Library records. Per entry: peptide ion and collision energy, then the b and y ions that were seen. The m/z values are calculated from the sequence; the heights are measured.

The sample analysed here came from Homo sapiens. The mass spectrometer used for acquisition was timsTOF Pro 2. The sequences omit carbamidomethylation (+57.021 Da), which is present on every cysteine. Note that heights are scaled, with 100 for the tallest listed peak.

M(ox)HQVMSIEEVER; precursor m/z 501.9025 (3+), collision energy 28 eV
moz = 285.102 intensity = 5 label = b2, moz = 304.162 intensity = 49 label = y2, moz = 387.703 intensity = 57 label = y6²⁺, moz = 403.230 intensity = 56 label = y3,
moz = 413.160 intensity = 21 label = b3, moz = 512.229 intensity = 92 label = b4, moz = 532.273 intensity = 68 label = y4, moz = 643.269 intensity = 54 label = b5,
moz = 661.315 intensity = 100 label = y5, moz = 730.301 intensity = 36 label = b6, moz = 774.399 intensity = 76 label = y6, moz = 843.385 intensity = 11 label = b7,
moz = 861.431 intensity = 40 label = y7, moz = 972.428 intensity = 36 label = b8, moz = 992.472 intensity = 41 label = y8

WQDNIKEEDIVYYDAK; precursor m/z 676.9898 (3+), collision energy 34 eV
moz = 315.145 intensity = 52 label = b2, moz = 379.690 intensity = 100 label = y6²⁺, moz = 430.172 intensity = 66 label = b3, moz = 496.240 intensity = 53 label = y4,
moz = 544.215 intensity = 50 label = b4, moz = 579.757 intensity = 92 label = b9²⁺, moz = 622.788 intensity = 60 label = y10²⁺, moz = 636.299 intensity = 28 label = b10²⁺,
moz = 657.299 intensity = 45 label = b5, moz = 659.304 intensity = 79 label = y5, moz = 686.835 intensity = 52 label = y11²⁺, moz = 743.377 intensity = 71 label = y12²⁺,
moz = 758.372 intensity = 15 label = y6, moz = 767.365 intensity = 61 label = b12²⁺, moz = 800.399 intensity = 46 label = y13²⁺, moz = 857.912 intensity = 83 label = y14²⁺,
moz = 871.456 intensity = 34 label = y7, moz = 906.410 intensity = 55 label = b14²⁺, moz = 914.437 intensity = 68 label = b7, moz = 921.941 intensity = 57 label = y15²⁺,
moz = 941.928 intensity = 69 label = b15²⁺, moz = 986.483 intensity = 37 label = y8, moz = 1115.526 intensity = 30 label = y9, moz = 1158.506 intensity = 26 label = b9,
moz = 1244.568 intensity = 15 label = y10, moz = 1271.590 intensity = 30 label = b10, moz = 1372.663 intensity = 8 label = y11

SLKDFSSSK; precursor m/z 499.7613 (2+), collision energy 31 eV
moz = 321.177 intensity = 64 label = y3, moz = 408.209 intensity = 35 label = y4, moz = 444.245 intensity = 66 label = b4, moz = 555.277 intensity = 18 label = y5,
moz = 670.304 intensity = 55 label = y6, moz = 678.346 intensity = 41 label = b6, moz = 765.378 intensity = 50 label = b7, moz = 798.399 intensity = 100 label = y7

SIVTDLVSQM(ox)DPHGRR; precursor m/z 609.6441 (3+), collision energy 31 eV
moz = 201.123 intensity = 39 label = b2, moz = 300.192 intensity = 28 label = b3, moz = 401.239 intensity = 43 label = b4, moz = 550.257 intensity = 100 label = y9²⁺,
moz = 599.791 intensity = 43 label = y10²⁺, moz = 622.353 intensity = 39 label = y5, moz = 656.333 intensity = 65 label = y11²⁺, moz = 713.846 intensity = 61 label = y12²⁺,
moz = 728.419 intensity = 24 label = b7, moz = 737.380 intensity = 4 label = y6, moz = 764.370 intensity = 92 label = y13²⁺, moz = 813.904 intensity = 57 label = y14²⁺,
moz = 815.451 intensity = 33 label = b8, moz = 943.509 intensity = 10 label = b9

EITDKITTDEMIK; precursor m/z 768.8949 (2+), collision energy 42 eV
moz = 260.197 intensity = 57 label = y2, moz = 520.280 intensity = 42 label = y4, moz = 587.304 intensity = 9 label = b5, moz = 700.388 intensity = 89 label = b6,
moz = 736.355 intensity = 100 label = y6, moz = 801.435 intensity = 38 label = b7, moz = 837.402 intensity = 81 label = y7, moz = 902.483 intensity = 76 label = b8,
moz = 950.486 intensity = 60 label = y8, moz = 1017.510 intensity = 42 label = b9, moz = 1078.581 intensity = 54 label = y9, moz = 1146.552 intensity = 42 label = b10,
moz = 1193.608 intensity = 8 label = y10, moz = 1277.593 intensity = 36 label = b11, moz = 1294.656 intensity = 18 label = y11, moz = 1390.677 intensity = 19 label = b12